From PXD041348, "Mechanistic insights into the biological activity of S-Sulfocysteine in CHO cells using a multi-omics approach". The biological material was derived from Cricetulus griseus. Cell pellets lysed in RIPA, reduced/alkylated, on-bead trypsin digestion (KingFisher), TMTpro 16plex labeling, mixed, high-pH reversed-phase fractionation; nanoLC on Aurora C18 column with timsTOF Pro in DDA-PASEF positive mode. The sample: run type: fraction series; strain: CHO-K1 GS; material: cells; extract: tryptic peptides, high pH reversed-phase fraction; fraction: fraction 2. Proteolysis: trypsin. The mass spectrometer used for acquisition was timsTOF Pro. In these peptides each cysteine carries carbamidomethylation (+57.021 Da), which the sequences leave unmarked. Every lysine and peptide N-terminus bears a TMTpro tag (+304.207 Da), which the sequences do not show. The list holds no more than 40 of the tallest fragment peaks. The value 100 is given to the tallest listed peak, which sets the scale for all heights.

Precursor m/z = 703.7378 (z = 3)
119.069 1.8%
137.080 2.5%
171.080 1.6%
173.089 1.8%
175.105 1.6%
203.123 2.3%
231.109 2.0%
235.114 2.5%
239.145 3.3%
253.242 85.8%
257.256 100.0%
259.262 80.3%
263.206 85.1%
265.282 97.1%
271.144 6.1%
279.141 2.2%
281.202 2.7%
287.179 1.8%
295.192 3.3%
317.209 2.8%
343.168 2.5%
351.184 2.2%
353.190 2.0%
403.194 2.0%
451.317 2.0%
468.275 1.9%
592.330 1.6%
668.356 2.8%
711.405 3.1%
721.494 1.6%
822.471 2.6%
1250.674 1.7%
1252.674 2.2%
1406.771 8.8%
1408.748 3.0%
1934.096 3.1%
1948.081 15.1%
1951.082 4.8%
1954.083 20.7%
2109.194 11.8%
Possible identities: {"YEASVEENKK": 0.90}
Formula: C75[13C]21H156N16[15N]6O29
Calculated mass: 2108.1935 Da
Mass error: -0.9 ppm
Matched intensity: 3%
Bonds covered: 3 of 9
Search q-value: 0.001
Measured neutral mass: 2108.192 Da
Annotation: 451.32 -> y1, 468.28 -> b1, 668.36 -> b3, 2109.19 -> p